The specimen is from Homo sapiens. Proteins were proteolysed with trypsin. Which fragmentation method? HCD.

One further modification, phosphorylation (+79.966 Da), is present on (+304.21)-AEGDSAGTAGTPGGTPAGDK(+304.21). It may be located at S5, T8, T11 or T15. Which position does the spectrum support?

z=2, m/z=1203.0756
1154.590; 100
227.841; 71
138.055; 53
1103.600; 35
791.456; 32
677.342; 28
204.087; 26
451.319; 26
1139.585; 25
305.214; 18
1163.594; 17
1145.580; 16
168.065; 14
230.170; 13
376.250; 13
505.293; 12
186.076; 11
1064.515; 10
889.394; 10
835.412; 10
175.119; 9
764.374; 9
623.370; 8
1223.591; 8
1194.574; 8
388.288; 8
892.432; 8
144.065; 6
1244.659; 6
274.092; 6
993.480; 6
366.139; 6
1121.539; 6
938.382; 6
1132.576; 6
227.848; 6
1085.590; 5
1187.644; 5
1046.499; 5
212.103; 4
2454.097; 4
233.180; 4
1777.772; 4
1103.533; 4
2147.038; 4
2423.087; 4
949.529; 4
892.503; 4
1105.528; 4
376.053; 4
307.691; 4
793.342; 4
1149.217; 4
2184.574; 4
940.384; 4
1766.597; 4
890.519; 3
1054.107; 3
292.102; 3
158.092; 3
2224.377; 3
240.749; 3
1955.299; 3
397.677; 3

Ion(s) b8 at 993.480, b9 at 1064.515 and b10 at 1121.539: match for T11, no match for T8. When tested against y6 at 892.503, y7 at 949.529 and y9 at 1103.600, the placement at T11 holds and the placement at T15 does not. b5 at 764.374, b6 at 835.412 and b9 at 1064.515 can be matched with the modification on T11, but not with it on S5. T11 is the site: (+304.21)-AEGDSAGTAGT(+79.97)PGGTPAGDK(+304.21).

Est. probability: 99%
Ions assigned: 1103.600 -> y9; 791.456 -> y5; 677.342 -> b4; 451.319 -> y1; 305.214 -> whole tag; 376.250 -> b1; 505.293 -> b2; 1064.515 -> b9; 835.412 -> b6; 764.374 -> b5; 623.370 -> y3; 892.432 -> b7; 993.480 -> b8; 1121.539 -> b10; 1085.590 -> y9-H2O; 1046.499 -> b9-H2O; 212.103 -> internal PGG; 1103.533 -> b10-H2O; 949.529 -> y7; 892.503 -> y6